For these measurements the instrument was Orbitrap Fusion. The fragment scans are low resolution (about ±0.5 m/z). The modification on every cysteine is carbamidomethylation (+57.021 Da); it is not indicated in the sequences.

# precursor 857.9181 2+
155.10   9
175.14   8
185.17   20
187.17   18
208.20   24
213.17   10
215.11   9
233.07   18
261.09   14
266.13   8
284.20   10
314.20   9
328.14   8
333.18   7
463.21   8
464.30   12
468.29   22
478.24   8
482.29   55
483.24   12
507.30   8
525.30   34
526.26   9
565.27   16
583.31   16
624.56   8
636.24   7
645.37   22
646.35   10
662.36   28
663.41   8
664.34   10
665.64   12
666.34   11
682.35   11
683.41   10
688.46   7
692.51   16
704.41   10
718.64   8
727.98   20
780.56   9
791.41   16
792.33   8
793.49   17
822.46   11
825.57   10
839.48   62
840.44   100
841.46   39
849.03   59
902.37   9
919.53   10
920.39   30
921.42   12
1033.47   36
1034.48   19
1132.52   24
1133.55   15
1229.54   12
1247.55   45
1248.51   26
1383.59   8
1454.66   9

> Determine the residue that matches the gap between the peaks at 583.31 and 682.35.
Here the gap is 99.04, a match for valine (V) with its residue mass of 99.07.

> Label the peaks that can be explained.
m/z 155.10: y1 +K[Label:13C(6)15N(2)]
m/z 284.20: y2 +E
m/z 525.30: y5 +GPS
m/z 662.36: y6 +H
m/z 791.41: y7 +E
m/z 920.39: y8 +E
m/z 1033.47: y9 +I
m/z 1132.52: y10 +V
m/z 1383.59: y12 +K[Label:13C(6)15N(2)]D
m/z 692.51: y12^2+
m/z 1454.66: y13 +A
m/z 727.98: y13^2+
m/z 793.49: y14^2+ +M
m/z 261.09: b2 +EM
m/z 583.31: b5 +AK[Label:13C(6)15N(2)]D
m/z 682.35: b6 +V
m/z 266.13: y2-H2O
m/z 507.30: y5-H2O
m/z 645.37: y6-NH3
m/z 314.20: b3-H2O
m/z 565.27: b5-H2O
m/z 664.34: b6-H2O
m/z 233.07: a2
m/z 468.29: y4 or b4
m/z 624.56: y11^2+ or b11^2+
m/z 1229.54: b11-H2O or y11-H2O
m/z 1247.55: y11 or b11
m/z 849.03: precursor-H2O^2+
m/z 526.26: y5 isotope
m/z 646.35: y6-NH3 isotope
m/z 663.41: y6 isotope
m/z 792.33: y7 isotope
m/z 921.42: y8 isotope
m/z 1034.48: y9 isotope
m/z 1133.55: y10 isotope

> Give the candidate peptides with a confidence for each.
- EMAK[Label:13C(6)15N(2)]DVIEEHGPSEK[Label:13C(6)15N(2)] [very high]

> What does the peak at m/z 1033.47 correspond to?
The identity of the m/z 1033.47 peak is y9: the last 9 residues (IEEHGPSEK), charge 1+.

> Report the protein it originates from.
RNA-binding protein FXR1 (FXR1, P51114), residues 564 to 578.

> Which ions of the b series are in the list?
b2, b5 and b6.

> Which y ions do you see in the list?
y1, y2, y5, y6, y7, y8, y9, y10, y12, y13 and y14.